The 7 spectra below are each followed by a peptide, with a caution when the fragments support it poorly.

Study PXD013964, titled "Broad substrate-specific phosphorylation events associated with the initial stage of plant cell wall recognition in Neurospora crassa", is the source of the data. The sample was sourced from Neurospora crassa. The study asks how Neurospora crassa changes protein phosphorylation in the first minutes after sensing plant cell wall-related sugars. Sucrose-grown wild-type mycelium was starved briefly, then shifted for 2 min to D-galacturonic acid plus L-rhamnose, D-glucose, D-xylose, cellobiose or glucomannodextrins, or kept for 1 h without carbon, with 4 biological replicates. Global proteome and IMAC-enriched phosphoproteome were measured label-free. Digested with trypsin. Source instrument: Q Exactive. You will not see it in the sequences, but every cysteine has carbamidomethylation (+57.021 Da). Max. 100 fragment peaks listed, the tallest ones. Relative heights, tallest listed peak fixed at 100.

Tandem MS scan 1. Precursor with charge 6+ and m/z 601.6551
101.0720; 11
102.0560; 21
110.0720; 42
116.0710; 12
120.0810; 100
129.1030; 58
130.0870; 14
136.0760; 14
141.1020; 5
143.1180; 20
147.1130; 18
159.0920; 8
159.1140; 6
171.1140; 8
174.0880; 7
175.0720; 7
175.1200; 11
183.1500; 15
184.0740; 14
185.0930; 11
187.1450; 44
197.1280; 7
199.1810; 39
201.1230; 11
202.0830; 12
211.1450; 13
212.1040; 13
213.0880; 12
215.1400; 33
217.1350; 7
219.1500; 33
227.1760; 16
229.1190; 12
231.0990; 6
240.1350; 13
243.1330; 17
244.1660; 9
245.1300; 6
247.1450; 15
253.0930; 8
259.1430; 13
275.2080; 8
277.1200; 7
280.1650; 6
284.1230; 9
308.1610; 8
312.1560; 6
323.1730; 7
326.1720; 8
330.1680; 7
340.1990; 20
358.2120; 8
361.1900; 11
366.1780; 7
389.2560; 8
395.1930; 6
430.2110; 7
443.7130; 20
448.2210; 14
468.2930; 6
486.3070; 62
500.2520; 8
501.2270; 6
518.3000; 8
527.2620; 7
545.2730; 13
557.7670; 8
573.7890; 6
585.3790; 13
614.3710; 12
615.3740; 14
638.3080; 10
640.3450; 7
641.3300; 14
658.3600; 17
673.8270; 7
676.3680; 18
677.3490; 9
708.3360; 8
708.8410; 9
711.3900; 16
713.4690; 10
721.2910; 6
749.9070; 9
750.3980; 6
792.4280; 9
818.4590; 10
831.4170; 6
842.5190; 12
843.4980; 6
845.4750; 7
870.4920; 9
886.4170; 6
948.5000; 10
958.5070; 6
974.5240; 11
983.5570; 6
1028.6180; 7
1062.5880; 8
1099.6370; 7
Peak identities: 147.1130 y1 +K; 275.2080 y2 +K; 389.2560 y3 +N; 486.3070 y4 +P; 585.3790 y5 +V; 713.4690 y6 +K; 842.5190 y7 +E; 1028.6180 y9 +SV; 1099.6370 y10 +A; 247.1450 b2 +FV; 361.1900 b3 +N; 448.2210 b4 +S; 545.2730 b5 +P; 658.3600 b6 +L; 129.1030 y1-H2O; 130.0870 y1-NH3; 468.2930 y4-H2O; 430.2110 b4-H2O; 527.2620 b5-H2O; 640.3450 b6-H2O; 641.3300 b6-NH3; 219.1500 a2; 284.1230 internal DPA; 312.1560 internal TLD-H2O; 326.1720 internal LDP; 330.1680 internal TLD; 340.1990 internal PNK; 366.1780 internal HDL; 101.0720 imm. Q; 102.0560 imm. E; 110.0720 imm. H; 120.0810 imm. F
Plausible peptides:
#1 FVNSPLLETLDPAHQTVHDLFEASVEKVPNKK as its M+2 isotope (confidence 85%)
Chemical formula: C163H256N42O50
Protein: Long-chain-fatty-acid-CoA ligase 1 (NCU01654, Q7RWZ6)
Organism: Neurospora crassa
Order not shown by the fragments: F1-V2, L7-E22, S24-V25

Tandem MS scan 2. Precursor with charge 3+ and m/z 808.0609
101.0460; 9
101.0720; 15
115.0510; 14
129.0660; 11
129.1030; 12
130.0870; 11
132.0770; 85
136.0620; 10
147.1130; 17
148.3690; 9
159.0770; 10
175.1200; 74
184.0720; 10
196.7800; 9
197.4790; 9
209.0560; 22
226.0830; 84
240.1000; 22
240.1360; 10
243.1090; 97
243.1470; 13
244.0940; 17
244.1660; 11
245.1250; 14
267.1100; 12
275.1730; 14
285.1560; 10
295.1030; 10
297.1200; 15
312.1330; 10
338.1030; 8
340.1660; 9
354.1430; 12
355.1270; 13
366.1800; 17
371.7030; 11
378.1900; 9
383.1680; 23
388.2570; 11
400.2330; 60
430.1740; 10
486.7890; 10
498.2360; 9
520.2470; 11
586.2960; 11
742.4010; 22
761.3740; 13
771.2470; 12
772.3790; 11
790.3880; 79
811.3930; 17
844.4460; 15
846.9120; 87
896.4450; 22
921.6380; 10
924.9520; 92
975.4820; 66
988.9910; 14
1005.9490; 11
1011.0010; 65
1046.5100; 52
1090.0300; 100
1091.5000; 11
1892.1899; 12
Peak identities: 175.1200 y1 +R; 400.2330 y4 +AGP; 586.2960 y6 +GE; 742.4010 y7 +R; 371.7030 y7++; 811.3930 y16++; 846.9120 y17++ +A; 896.4450 y18++ +V; 924.9520 y19++ +G; 975.4820 y20++ +T; 1011.0010 y21++ +A; 1046.5100 y22++ +A; 1090.0300 y23++ +S; 243.1090 b2 +NQ; 226.0830 b2-NH3; 312.1330 b3-H2O; 383.1680 b4-H2O; 129.0660 internal AG; 159.0770 internal SA; 101.0720 imm. Q
Plausible peptides:
#1 NQSAATGVATATTTSTTDRGEAGPR as its M+1 isotope (confidence 99%)
Chemical formula: C95H161N33O41
Protein: DNA polymerase epsilon subunit D (NCU03073, Q7SDT7)
Organism: Neurospora crassa
Order not shown by the fragments: N1-Q2, T10-D18, G20-E21, A22-P24

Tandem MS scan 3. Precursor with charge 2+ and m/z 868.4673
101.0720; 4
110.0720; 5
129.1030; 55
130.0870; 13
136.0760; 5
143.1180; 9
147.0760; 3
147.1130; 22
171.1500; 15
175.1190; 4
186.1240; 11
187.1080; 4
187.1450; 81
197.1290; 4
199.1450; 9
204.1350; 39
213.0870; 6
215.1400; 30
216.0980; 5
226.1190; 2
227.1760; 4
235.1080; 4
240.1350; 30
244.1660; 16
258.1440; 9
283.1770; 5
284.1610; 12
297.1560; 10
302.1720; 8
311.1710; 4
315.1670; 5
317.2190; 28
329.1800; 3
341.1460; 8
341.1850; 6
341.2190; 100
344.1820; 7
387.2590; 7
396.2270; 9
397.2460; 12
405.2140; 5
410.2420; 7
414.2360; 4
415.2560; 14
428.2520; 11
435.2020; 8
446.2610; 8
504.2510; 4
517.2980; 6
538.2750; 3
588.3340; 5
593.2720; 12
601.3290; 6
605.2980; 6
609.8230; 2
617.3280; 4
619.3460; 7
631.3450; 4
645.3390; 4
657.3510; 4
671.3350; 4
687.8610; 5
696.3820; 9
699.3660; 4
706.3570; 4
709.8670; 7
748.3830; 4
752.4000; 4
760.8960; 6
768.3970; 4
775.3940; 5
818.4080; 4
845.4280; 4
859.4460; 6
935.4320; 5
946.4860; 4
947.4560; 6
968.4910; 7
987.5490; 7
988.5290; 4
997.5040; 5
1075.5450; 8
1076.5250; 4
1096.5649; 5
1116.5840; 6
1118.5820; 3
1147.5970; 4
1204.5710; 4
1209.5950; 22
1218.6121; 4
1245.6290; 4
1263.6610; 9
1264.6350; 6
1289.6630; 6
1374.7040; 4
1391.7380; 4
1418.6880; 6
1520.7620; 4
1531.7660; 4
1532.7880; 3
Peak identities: 147.1130 y1 +K; 204.1350 y2 +G; 317.2190 y3 +L; 619.3460 y7; 1264.6350 y13; 768.3970 y16++ +EAA; 329.1800 b3 +AKE; 1116.5840 b11; 1418.6880 b15; 1531.7660 b16 +L; 129.1030 y1-H2O; 130.0870 y1-NH3; 186.1240 y2-H2O; 187.1080 y2-NH3; 601.3290 y7-H2O; 311.1710 b3-H2O; 859.4460 precursor-NH3++; 101.0720 imm. Q
Plausible peptides:
#1 AKEAAM[Oxidation]QASVISGSALGK as its M+1 isotope (confidence 35%)

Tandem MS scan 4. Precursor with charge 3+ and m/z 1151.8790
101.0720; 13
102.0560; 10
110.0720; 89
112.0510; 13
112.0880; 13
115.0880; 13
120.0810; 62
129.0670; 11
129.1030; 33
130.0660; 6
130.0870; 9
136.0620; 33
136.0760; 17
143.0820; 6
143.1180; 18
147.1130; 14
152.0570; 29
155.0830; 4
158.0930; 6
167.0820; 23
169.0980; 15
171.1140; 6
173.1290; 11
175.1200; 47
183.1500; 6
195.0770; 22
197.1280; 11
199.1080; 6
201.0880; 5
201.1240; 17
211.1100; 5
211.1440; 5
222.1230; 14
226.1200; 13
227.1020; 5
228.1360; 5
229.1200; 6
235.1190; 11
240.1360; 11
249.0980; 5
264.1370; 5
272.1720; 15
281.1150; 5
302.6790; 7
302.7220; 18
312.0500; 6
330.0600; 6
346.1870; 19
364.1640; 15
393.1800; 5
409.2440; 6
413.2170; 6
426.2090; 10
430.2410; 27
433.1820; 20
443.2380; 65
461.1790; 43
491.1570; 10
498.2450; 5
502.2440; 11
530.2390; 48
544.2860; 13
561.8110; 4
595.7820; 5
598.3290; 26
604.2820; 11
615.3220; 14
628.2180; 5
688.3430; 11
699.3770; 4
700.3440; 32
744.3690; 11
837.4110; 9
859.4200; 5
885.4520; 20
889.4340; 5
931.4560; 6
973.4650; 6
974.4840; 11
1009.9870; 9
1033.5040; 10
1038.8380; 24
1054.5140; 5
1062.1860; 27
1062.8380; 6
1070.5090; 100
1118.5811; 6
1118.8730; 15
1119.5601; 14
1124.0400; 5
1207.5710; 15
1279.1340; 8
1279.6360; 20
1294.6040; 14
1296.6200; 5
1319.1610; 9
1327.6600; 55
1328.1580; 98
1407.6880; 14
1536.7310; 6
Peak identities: 175.1200 y1 +R; 430.2410 y4 +PGT; 598.3290 y6 +PA; 699.3770 y7 +T; 859.4200 y8 +C; 973.4650 y9 +N; 1070.5090 y10 +P; 1207.5710 y11 +H; 1294.6040 y12 +S; 1407.6880 y13 +L; 1536.7310 y14 +E; 1279.1340 y24++; 1327.6600 y25++ +P; 171.1140 b2 +GI; 158.0930 y1-NH3; 413.2170 y4-NH3; 595.7820 y11-NH3++; 700.3440 b7-H3PO4; 143.1180 a2; 226.1200 internal APG; 364.1640 internal PEH; 409.2440 internal PPTI; 491.1570 internal PS[Phospho]PE; 628.2180 internal PS[Phospho]PEH; 102.0560 imm. E; 110.0720 imm. H; 112.0880 imm. R-NH3; 1279.6360 y24++ isotope; 1328.1580 y25++ isotope
Plausible peptides:
#1 GIPS[Phospho]PEHPPTIVESGLSHELSHPNCTPAPGTR as its M+2 isotope (confidence 99%)
Chemical formula: C145H228N43O51PS
Protein: phosphoserine phosphatase (NCU02004, Q7SFM8)
Organism: Neurospora crassa
Order not shown by the fragments: G1-I2, P3-H7, P9-H18, P27-A28, P29-T31

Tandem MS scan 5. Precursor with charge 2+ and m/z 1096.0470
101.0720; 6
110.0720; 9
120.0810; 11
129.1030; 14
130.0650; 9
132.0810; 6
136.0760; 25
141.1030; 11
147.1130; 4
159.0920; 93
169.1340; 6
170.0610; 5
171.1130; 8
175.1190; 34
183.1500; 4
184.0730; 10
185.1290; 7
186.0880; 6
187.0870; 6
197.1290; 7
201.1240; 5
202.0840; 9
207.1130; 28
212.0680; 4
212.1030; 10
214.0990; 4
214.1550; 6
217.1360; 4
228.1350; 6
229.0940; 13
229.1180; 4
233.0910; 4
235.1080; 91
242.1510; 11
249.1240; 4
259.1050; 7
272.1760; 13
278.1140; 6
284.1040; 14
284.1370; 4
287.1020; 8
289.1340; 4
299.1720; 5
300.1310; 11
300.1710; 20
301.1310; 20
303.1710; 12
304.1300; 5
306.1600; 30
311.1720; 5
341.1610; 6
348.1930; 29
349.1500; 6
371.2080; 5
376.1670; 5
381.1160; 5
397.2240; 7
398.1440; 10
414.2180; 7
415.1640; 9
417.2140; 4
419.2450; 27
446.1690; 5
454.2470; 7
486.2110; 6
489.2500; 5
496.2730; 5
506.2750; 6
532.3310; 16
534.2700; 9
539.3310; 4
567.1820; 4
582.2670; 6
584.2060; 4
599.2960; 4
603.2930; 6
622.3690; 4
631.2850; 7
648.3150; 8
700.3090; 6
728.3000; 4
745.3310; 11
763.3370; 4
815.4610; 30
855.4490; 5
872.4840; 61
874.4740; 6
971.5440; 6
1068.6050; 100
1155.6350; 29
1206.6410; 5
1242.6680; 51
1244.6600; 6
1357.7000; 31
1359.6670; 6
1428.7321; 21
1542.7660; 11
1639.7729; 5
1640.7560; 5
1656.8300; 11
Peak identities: 175.1190 y1 +R; 306.1600 y2 +M; 419.2450 y3 +I; 532.3310 y4 +L; 815.4610 y6 +PW; 872.4840 y7 +G; 971.5440 y8 +V; 1068.6050 y9 +P; 1155.6350 y10 +S; 1242.6680 y11 +S; 1357.7000 y12 +D; 1428.7321 y13 +A; 1542.7660 y14 +N; 1656.8300 y15 +N; 235.1080 b2 +YA; 348.1930 b3 +L; 534.2700 b4 +W; 648.3150 b5 +N; 289.1340 y2-NH3; 855.4490 y7-NH3; 631.2850 b5-NH3; 745.3310 b6-NH3; 1640.7560 b15-H2O; 207.1130 a2; 506.2750 a4; 169.1340 internal PV-CO; 185.1290 internal AL; 186.0880 internal NA; 197.1290 internal PV; 229.0940 internal NN; 272.1760 internal LW-CO; 300.1310 internal NNA; 300.1710 internal LW; 301.1310 internal WN; 341.1610 internal GPW; 371.2080 internal ALW; 397.2240 internal PWL; 454.2470 internal GPWL; 486.2110 internal WNNA; 136.0760 imm. Y; 159.0920 imm. W
Plausible peptides:
#1 YALWNNADSSPVGPWLIMR as its M+1 isotope (confidence 99%)
Chemical formula: C101H148N26O27S
Protein: Uncharacterized protein (NCU00798, Q7SFT3)
Organism: Neurospora crassa
Order not shown by the fragments: Y1-A2, P14-W15

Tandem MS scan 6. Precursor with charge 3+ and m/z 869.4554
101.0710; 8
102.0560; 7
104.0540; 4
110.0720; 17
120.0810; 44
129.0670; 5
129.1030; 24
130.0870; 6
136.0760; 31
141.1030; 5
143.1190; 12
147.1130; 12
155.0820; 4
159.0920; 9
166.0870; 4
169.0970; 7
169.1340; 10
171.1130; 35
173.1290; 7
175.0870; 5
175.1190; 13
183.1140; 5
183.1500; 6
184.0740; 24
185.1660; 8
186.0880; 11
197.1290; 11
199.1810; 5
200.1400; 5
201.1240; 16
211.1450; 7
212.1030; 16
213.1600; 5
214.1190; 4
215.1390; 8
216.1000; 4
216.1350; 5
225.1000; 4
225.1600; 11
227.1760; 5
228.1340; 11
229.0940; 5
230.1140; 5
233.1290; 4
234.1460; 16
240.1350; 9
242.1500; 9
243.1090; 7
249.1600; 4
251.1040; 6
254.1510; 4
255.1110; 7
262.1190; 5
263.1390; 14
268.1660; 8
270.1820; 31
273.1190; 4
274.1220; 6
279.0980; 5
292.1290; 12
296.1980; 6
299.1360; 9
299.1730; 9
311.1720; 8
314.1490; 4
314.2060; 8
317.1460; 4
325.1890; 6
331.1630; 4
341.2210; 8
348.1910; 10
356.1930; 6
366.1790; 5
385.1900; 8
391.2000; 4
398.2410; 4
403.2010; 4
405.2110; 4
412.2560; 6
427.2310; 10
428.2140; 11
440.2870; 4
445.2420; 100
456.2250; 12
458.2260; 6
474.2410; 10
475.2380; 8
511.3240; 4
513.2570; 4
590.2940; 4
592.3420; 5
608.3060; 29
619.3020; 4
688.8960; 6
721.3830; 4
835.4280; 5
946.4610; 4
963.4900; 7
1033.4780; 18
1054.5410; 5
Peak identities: 147.1130 y1 +K; 234.1460 y2 +S; 348.1910 y3 +N; 445.2420 y4 +P; 608.3060 y5 +Y; 721.3830 y6 +L; 835.4280 y7 +N; 963.4900 y8 +Q; 171.1130 b2 +VA; 270.1820 b3 +V; 440.2870 b5 +LG; 511.3240 b6 +A; 1054.5410 b12; 129.1030 y1-H2O; 130.0870 y1-NH3; 216.1350 y2-H2O; 331.1630 y3-NH3; 166.0870 y3-NH3++; 427.2310 y4-H2O; 428.2140 y4-NH3; 214.1190 y4-H2O++; 590.2940 y5-H2O; 946.4610 y8-NH3; 143.1190 a2; 129.0670 internal GA; 185.1660 internal VL-CO; 186.0880 internal GQ; 200.1400 internal VQ-CO; 212.1030 internal PN; 213.1600 internal VL; 216.1000 internal QS; 228.1340 internal VQ; 229.0940 internal NN; 230.1140 internal SAA; 242.1500 internal LGA; 243.1090 internal QN; 255.1110 internal GQS-H2O; 262.1190 internal FN; 273.1190 internal GQS; 299.1360 internal PNS; 299.1730 internal LGAG; 314.1490 internal GAGQ; 341.2210 internal AVLG; 356.1930 internal QNL; 391.2000 internal NLY; 101.0710 imm. Q; 102.0560 imm. E; 120.0810 imm. F; 136.0760 imm. Y
Plausible peptides:
#1 VAVLGAGQSAAEIFNNVQNLYPNSK as its M+2 isotope (confidence 90%)
Chemical formula: C115H182N32O37
Protein: L-ornithine N(5)-monooxygenase (NCU07117, V5IKK3)
Organism: Neurospora crassa
Order not shown by the fragments: V1-A2, L4-G5, G7-E12, I13-V17

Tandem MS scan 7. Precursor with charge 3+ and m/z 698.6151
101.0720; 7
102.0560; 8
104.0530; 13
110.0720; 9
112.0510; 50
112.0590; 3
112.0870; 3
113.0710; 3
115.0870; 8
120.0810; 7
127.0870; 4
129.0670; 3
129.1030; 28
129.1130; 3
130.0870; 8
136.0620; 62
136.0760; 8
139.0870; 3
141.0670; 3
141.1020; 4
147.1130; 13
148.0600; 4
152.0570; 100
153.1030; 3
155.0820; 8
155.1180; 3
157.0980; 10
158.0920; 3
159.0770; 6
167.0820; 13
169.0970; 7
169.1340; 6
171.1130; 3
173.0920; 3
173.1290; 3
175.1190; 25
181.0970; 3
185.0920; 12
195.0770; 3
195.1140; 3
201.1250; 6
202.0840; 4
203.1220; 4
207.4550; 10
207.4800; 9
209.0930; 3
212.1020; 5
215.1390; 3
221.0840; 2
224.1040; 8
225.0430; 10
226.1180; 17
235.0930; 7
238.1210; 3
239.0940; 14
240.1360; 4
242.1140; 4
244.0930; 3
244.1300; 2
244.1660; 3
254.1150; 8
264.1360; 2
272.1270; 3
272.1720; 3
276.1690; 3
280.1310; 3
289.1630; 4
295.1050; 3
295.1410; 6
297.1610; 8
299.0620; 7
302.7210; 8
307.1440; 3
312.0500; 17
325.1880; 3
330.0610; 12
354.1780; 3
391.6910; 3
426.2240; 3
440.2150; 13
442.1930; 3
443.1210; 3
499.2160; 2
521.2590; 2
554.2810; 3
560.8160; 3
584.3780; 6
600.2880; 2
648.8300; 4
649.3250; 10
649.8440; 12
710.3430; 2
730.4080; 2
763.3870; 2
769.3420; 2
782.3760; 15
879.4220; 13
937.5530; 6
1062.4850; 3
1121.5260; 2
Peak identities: 175.1190 y1 +R; 289.1630 y2 +N; 426.2240 y3 +H; 554.2810 y4 +Q; 782.3760 y6 +PM; 391.6910 y6++; 879.4220 y7 +P; 440.2150 y7++; 157.0980 b2 +VG; 600.2880 b7; 158.0920 y1-NH3; 1062.4850 y10-H3PO4; 139.0870 b2-H2O; 129.1030 a2; 101.0720 imm. Q; 104.0530 imm. M; 110.0720 imm. H; 112.0870 imm. R-NH3; 129.1130 imm. R
Plausible peptides:
#1 VGMGPSAADM[Oxidation]GGS[Phospho]PPMQHNR as its M+1 isotope (confidence 55%)
#2 VGM[Oxidation]GPSAADMGGS[Phospho]PPMQHNR as its M+1 isotope (confidence 25%)